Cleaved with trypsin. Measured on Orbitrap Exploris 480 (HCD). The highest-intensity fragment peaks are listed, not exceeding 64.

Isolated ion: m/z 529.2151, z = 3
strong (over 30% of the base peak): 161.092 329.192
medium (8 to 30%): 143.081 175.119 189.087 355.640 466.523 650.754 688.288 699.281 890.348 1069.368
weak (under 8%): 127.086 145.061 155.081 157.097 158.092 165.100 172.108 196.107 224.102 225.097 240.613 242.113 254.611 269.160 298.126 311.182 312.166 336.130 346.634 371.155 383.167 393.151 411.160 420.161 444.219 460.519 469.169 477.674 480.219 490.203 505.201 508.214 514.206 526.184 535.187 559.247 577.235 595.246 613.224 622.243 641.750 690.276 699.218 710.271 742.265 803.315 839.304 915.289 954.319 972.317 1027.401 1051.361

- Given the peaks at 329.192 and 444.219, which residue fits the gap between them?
  Gap: 115.027 | Match: aspartate (D) | Residue mass: 115.027

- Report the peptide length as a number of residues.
  Its length is 15 residues.

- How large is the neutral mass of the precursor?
  The neutral mass is 1584.623 Da, from (m/z − 1.00728) × 3.

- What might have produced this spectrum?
  TSPGSEHSDEDDPGR, probability 0.99

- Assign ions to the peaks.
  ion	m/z
y1 +R	175.119
y3 +PG	329.192
y3(2+)	165.100
y4 +D	444.219
y6 +ED	688.288
y7 +D	803.315
y8 +S	890.348
y11(2+) +SEH	622.243
y12(2+) +G	650.754
y13(2+) +P	699.281
y13(3+)	466.523
b2 +TS	189.087
b10	1027.401
b10(2+)	514.206
y1-NH3	158.092
y3-H2O	311.182
y3-NH3	312.166
y12-H2O(2+)	641.750
y13-H2O(2+)	690.276
a2	161.092
int(PG-CO)	127.086
int(GS)	145.061
int(PG)	155.081
int(SPG-H2O)	224.102
int(HS)	225.097
int(SPG)	242.113
int(PGSE)	371.155
int(GSEH)	411.160
int(EHSD)	469.169
int(PGSEH)	508.214
int(PGSEHS)	595.246